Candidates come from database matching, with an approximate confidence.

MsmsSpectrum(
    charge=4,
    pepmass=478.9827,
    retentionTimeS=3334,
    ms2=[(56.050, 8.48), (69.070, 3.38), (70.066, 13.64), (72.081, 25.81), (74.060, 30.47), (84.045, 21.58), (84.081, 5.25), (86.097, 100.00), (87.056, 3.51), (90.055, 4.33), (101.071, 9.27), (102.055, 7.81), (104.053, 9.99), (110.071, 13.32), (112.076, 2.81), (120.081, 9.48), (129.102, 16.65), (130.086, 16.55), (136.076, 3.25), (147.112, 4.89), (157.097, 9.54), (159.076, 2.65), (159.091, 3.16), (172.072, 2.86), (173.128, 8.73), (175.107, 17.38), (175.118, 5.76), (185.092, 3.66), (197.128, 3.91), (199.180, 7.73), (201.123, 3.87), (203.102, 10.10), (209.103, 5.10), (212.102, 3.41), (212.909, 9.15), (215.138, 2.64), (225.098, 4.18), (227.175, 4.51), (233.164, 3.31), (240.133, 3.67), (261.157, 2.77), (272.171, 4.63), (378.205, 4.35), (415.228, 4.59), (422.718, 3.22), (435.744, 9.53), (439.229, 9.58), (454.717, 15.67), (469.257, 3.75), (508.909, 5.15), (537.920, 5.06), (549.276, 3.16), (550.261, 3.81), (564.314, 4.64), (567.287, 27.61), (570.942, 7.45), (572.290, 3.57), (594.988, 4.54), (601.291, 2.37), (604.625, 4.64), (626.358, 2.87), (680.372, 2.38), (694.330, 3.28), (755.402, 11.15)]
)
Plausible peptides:
  TTVSHWVGHPNFEM[Oxidation]VR (0.99)
Calculated monoisotopic mass: 1911.9050 Da | Precursor error: -1.7 ppm | Protein match: UDP-glucuronic acid decarboxylase 1 (CNAG_03322, J9VQK9) | Residues: 126-141 | Taxon: Cryptococcus neoformans | Neutral mass: 1911.902 Da | Residues the ladder does not order: V7-H9, P10-F12, E13-V15
What each peak is:
  175.118 y1
  550.261 y4
  454.717 y7(2+)
  601.291 y10(2+)
  694.330 y11(2+)
  508.909 y12(3+)
  537.920 y13(3+)
  570.942 y14(3+)
  604.625 y15(3+)
  203.102 b2
  422.718 y7-CH4SO(2+)
  185.092 b2-H2O
  74.060 a1
  175.107 a2
  70.066 P immonium
  72.081 V immonium
  84.045 E-H2O immonium
  87.056 N immonium
  102.055 E immonium
  104.053 M immonium
  110.071 H immonium
  120.081 F immonium
  159.091 W immonium

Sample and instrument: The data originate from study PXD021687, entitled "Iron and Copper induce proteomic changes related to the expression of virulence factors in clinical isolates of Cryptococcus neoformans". Species sampled: Cryptococcus neoformans VNI. Sample details: strain: clinical isolate 2807 (VNI); material: cytoplasmic protein extract of yeast cells; medium: minimal medium. Proteolytic enzyme: trypsin. Instrument for these spectra: Q Exactive HF.